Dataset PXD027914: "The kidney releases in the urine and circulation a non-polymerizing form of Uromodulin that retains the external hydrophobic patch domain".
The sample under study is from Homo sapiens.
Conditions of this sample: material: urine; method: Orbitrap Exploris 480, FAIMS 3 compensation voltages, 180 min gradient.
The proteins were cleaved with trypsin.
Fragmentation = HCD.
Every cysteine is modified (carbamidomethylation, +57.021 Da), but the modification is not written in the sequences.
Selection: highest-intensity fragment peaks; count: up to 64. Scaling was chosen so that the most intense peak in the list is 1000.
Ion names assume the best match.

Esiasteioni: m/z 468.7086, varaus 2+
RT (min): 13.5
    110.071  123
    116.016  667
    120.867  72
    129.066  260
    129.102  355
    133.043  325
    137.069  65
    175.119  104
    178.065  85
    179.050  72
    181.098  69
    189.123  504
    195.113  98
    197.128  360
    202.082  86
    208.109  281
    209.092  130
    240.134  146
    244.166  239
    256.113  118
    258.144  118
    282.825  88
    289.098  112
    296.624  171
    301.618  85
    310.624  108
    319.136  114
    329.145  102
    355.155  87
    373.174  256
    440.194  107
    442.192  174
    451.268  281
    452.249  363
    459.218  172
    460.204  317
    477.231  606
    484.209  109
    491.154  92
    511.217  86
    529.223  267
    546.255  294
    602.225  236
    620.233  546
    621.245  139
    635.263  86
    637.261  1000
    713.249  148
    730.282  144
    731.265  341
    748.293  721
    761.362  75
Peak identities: 189.123 y2 +LG | 258.144 b2 +KE | 373.174 b3 +D | 460.204 b4 +S | 620.233 b5 +C | 310.624 b5²⁺ | 748.293 b6 +Q | 240.134 b2-H2O | 355.155 b3-H2O | 442.192 b4-H2O | 602.225 b5-H2O | 301.618 b5-H2O²⁺ | 730.282 b6-H2O | 731.265 b6-NH3 | 491.154 internal-DSCQ | 133.043 C(cam) immonium
Putative peptide: KEDSCQLG
Est. probability: 98%
Modifications: only the fixed ones | Explained intensity: 36% | Bonds covered: 5 of 7 | Protein match: Protein AMBP (AMBP, P02760) | Residues: 227-234 | Species: Homo sapiens | Measured neutral mass: 935.403 Da | Stretches of unproven order: K1-E2, L7-G8